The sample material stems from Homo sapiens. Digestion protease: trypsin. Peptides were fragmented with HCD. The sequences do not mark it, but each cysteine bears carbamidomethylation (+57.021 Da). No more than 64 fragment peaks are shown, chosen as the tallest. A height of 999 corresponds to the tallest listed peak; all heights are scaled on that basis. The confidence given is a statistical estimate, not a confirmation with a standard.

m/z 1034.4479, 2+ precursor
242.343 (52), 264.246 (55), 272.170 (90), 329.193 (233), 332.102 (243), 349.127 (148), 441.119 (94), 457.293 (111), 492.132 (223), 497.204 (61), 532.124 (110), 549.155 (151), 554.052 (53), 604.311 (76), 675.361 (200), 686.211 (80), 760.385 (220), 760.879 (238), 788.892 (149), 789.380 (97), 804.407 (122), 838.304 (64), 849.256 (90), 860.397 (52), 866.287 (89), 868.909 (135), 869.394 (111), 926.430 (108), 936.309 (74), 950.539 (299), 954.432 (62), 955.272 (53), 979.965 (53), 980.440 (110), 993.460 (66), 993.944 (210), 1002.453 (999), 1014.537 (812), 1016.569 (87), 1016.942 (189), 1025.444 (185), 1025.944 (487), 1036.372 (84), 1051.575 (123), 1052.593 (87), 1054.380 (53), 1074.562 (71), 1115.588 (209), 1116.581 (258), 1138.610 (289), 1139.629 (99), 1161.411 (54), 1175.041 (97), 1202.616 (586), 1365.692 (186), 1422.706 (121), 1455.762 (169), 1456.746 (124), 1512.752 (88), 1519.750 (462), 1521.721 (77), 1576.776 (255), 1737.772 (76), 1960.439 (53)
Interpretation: CGNCGPGYSTPLEAM[Oxidation]KGPR
P(correct): 90%
Monoisotopic mass: 2066.8972 Da
Explained intensity: 70%
Cleavages seen: 14 of 18
Protein: Methanethiol oxidase (SELENBP1, Q13228)
Protein positions: 5-23
Residues whose order the peaks leave open: G2-N3, P11-L12, A14-M15, P18-R19
Assignments:
y2: 272.170
y3: 329.193
b3: 332.102
y4: 457.293
b4: 492.132
b5-NH3: 532.124
b5: 549.155
y6: 675.361
b7-NH3: 686.211
y14++: 760.385
y14++ iso1: 760.879
y15++: 788.892
y7: 804.407
b8-NH3: 849.256
y16-NH3++: 860.397
b8: 866.287
y16++: 868.909
b9-NH3: 936.309
y9-CH4SO: 950.539
y18++: 954.432
parent-CH4SO++: 1002.453
y9: 1014.537
parent-H2O++: 1025.444
parent-NH3++: 1025.944
b10-H2O: 1036.372
b10: 1054.380
y10: 1115.588
y11: 1202.616
y12: 1365.692
y13: 1422.706
y14-CH4SO: 1455.762
y14: 1519.750
y15: 1576.776